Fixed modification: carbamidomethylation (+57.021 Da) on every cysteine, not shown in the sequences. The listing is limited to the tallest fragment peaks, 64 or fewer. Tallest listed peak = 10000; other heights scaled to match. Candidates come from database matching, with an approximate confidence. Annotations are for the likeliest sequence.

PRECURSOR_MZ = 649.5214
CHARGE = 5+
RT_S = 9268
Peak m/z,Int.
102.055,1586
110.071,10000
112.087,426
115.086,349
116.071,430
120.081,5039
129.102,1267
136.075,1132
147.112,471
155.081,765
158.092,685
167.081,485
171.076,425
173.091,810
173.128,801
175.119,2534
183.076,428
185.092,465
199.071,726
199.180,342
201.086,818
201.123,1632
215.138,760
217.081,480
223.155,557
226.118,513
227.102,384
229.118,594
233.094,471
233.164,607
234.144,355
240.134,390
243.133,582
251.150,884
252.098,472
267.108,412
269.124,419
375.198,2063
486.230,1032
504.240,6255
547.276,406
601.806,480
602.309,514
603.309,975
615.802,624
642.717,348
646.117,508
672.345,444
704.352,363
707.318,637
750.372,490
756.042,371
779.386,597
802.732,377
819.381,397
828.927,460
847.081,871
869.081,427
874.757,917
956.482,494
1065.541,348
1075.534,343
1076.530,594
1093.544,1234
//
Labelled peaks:
102.06	a1
110.07	H immonium
112.09	R-NH3 immonium
158.09	y1-NH3
173.09	AE-CO internal
173.13	LS-CO internal
175.12	y1
183.08	AE-H2O internal
199.07	ES-H2O internal
201.09	AE internal
201.12	LS internal
215.14	EL-CO internal
217.08	ES internal
223.16	LH-CO internal
227.10	PE internal
229.12	VE internal
233.09	a2
243.13	EL internal
251.15	LH internal
267.11	HE internal
375.20	y3
486.23	y4-H2O
504.24	y4
547.28	b9++
603.31	y5
615.80	b10++
672.35	b11++
704.35	y6
756.04	b19+++
819.38	y7
828.93	b14++
847.08	b22+++
956.48	b8
1065.54	a9
1093.54	b9
Leading candidate: EMLSRPELHHILAELHETESADTVEAER selected as M+1 [90%]
Chemical formula: C137H220N40O49S
Share of listed intensity explained: 68%
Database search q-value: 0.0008
Source protein: U5 small nuclear ribonucleoprotein 200 kDa helicase (Bma-snrp-200, A0A0H5S2Y0)
Residues: 356-383
Species: Brugia malayi
Neutral mass: 3242.571 Da (M+1 peak)
Residues the ladder does not order: E1-L8, L12-E14, L15-E19, S20-A21, A26-E27

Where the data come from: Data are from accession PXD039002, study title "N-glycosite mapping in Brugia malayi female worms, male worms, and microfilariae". Biological source: Brugia malayi. Sample details: material: microfilariae; time: microfilariae; treatment: PNGase F deglycosylation in 18O water; extract: total tryptic peptides (no enrichment). Protein cleavage by trypsin. For these measurements the instrument was Q Exactive and fragmentation was done by HCD.